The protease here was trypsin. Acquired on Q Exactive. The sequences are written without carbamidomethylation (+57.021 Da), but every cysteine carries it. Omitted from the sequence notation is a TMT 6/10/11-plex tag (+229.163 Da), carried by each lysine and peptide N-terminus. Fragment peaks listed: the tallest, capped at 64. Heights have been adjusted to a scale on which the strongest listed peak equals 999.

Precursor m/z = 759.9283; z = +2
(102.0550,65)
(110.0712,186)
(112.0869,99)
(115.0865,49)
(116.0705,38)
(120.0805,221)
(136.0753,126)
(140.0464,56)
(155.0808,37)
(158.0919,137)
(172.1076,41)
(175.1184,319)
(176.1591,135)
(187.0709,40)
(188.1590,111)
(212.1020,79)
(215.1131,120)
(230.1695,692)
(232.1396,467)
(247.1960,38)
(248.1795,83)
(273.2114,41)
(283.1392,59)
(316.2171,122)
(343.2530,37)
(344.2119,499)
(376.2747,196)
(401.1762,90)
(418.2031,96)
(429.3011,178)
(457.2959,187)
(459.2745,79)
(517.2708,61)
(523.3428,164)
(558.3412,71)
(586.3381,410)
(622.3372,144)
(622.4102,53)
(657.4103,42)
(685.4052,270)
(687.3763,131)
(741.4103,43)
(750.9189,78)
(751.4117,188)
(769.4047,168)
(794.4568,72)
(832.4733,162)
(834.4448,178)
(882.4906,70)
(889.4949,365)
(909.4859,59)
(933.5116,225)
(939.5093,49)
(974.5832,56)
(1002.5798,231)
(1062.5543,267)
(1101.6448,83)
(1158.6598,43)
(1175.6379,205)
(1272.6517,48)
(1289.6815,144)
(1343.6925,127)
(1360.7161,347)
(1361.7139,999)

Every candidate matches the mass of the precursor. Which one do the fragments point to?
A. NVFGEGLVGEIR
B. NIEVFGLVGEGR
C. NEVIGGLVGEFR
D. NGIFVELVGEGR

Answer: B, NIEVFGLVGEGR.

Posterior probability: 99%
Fragment annotation: imm. E = 102.0550; imm. R-NH3 = 112.0869; imm. F = 120.0805; y1-NH3+ = 158.0919; y1+ = 175.1184; int GE = 187.0709; y2-NH3+ = 215.1131; cleaved tag = 230.1695; y2+ = 232.1396; a1+ = 316.2171; b1+ = 344.2119; y4-NH3+ = 401.1762; y4+ = 418.2031; a2+ = 429.3011; b2+ = 457.2959; y5+ = 517.2708; a3+ = 558.3412; b3+ = 586.3381; a4+ = 657.4103; b4+ = 685.4052; y7+ = 687.3763; p-H2O++ = 750.9189; p-NH3++ = 751.4117; b5+ = 832.4733; y8+ = 834.4448; b6+ = 889.4949; y9+ = 933.5116; a7+ = 974.5832; b7+ = 1002.5798; y10+ = 1062.5543; b8+ = 1101.6448; b9+ = 1158.6598; y11+ = 1175.6379